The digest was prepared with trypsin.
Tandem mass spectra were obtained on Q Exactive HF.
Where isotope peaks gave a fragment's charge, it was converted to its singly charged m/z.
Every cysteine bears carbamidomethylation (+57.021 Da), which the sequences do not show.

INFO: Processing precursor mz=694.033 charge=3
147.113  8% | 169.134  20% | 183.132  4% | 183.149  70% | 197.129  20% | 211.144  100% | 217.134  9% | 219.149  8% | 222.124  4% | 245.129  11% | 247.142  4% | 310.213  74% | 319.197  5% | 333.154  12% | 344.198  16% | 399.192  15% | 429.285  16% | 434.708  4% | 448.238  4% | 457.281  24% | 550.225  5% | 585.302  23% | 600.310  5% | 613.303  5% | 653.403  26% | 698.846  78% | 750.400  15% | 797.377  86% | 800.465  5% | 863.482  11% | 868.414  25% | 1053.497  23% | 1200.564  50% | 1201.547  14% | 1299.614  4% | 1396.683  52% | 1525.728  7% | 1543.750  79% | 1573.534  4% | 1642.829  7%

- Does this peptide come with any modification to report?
  No, none to report.

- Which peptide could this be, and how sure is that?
  1) GGIPLVFPVFGQAPDHEATK - almost certain

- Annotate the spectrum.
  147.11 y1 | 169.13 internal PV-CO | 183.15 internal IP-CO | 197.13 internal PV | 211.14 internal IP | 217.13 internal FP-CO | 219.15 internal VF-CO | 245.13 internal FP | 247.14 internal VF | 310.21 internal PLV | 319.20 y3 | 333.15 internal FGQ | 344.20 internal VFP | 399.19 y7^2 | 434.71 y8^2 | 448.24 y4 | 457.28 internal PLVF | 550.23 internal PDHEA | 585.30 y5 | 600.31 internal PVFGQA | 653.40 internal PLVFPV | 698.85 y13^2 | 797.38 y7 | 868.41 y8 | 1053.50 y10 | 1200.56 y11 | 1299.61 y12 | 1396.68 y13 | 1525.73 y14-H2O | 1543.75 y14 | 1642.83 y15

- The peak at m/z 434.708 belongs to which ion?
  The identity of the m/z 434.708 peak is y8^2: the last 8 residues (APDHEATK), charge 2+.

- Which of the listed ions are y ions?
  y1, y3, y4, y5, y7, y8, y10, y11, y12, y13, y14 and y15.